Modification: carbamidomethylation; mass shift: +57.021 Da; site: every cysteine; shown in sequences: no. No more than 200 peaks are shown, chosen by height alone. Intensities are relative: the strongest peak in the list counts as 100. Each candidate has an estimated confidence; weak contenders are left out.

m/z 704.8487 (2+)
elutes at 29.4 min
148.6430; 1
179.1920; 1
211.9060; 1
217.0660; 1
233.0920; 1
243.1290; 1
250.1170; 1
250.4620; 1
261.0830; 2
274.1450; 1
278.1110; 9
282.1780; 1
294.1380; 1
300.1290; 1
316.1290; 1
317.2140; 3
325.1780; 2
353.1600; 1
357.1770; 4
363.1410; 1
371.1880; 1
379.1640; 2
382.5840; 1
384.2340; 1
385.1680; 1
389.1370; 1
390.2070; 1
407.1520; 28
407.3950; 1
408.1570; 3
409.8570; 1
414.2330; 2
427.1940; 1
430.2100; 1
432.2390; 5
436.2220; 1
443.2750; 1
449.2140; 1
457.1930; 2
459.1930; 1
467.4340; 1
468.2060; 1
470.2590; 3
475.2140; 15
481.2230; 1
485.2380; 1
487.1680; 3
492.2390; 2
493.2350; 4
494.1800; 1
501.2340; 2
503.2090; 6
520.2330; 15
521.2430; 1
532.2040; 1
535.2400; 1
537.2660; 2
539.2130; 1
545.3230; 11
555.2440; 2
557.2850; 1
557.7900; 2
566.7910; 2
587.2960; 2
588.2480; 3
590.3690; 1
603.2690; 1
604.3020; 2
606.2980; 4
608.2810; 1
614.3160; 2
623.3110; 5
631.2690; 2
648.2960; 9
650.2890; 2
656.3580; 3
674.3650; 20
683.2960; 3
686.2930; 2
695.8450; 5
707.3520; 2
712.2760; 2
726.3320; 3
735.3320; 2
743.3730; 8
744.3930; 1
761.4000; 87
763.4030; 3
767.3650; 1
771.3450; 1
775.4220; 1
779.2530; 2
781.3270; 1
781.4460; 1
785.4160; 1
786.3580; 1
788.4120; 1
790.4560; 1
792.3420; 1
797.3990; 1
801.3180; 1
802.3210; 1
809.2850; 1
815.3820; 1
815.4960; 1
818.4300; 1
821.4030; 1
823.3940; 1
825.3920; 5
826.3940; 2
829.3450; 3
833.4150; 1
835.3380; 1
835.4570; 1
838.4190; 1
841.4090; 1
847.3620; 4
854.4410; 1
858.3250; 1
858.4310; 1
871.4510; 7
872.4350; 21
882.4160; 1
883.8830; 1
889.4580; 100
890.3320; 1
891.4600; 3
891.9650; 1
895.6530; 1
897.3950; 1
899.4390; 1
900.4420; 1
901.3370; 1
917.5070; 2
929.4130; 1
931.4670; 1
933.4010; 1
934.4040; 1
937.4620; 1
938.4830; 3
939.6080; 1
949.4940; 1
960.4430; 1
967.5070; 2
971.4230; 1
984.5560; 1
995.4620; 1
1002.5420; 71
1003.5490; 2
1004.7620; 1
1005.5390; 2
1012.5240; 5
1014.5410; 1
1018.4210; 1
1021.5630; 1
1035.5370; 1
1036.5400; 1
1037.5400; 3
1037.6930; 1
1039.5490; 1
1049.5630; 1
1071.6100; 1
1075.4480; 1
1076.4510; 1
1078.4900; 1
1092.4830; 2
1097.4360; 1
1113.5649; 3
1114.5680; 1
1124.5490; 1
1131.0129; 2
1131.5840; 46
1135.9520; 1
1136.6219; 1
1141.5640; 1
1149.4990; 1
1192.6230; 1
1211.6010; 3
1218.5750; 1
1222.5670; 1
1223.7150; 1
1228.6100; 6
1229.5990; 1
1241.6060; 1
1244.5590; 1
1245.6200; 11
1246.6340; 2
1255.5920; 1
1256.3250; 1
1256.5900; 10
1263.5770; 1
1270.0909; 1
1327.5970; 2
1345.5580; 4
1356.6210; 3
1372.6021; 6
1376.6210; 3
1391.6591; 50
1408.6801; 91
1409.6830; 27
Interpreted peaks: 250.1170 a2, 261.0830 b2-NH3, 278.1110 b2, 317.2140 y3, 371.1880 internal-ELQ, 379.1640 a3, 389.1370 b3-H2O, 407.1520 b3, 408.1570 b3 isotope, 414.2330 y4-H2O, 432.2390 y4, 436.2220 y8-H2O 2+, 492.2390 a4, 503.2090 b4-NH3, 520.2330 b4, 545.3230 y5, 557.2850 y10-H2O 2+, 557.7900 y10-NH3 2+, 614.3160 y11-H2O 2+, 623.3110 y11 2+, 631.2690 b5-NH3, 648.2960 b5, 656.3580 y6-H2O, 674.3650 y6, 695.8450 precursor-H2O 2+, 735.3320 b6, 743.3730 y7-H2O, 761.4000 y7, 847.3620 b7-NH3, 871.4510 y8-H2O, 872.4350 y8-NH3, 889.4580 y8, 960.4430 b8-NH3, 1002.5420 y9, 1003.5490 y9 isotope, 1075.4480 b9-NH3, 1076.4510 b9-NH3 isotope, 1092.4830 b9, 1113.5649 y10-H2O, 1114.5680 y10-H2O isotope, 1131.5840 y10, 1149.4990 b10, 1228.6100 y11-NH3, 1244.5590 b11-H2O, 1245.6200 y11, 1246.6340 y11 isotope, 1408.6801 precursor, 1409.6830 precursor isotope
ID: YNELQSELDGLK
Probability correct: 0.99
Next best: none in contention
Mods: none | Molecular formula: C61H97N15O23 | Cleavages seen: 10 of 11 | Taxon: Periconia digitata | Observed mass: 1407.683 Da

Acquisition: The sample analysed here came from Periconia digitata. Recorded for this sample: strain: Y3 (CNCM I-4278); material: mycelium. Digestion enzyme: trypsin. These spectra were measured on timsTOF Pro.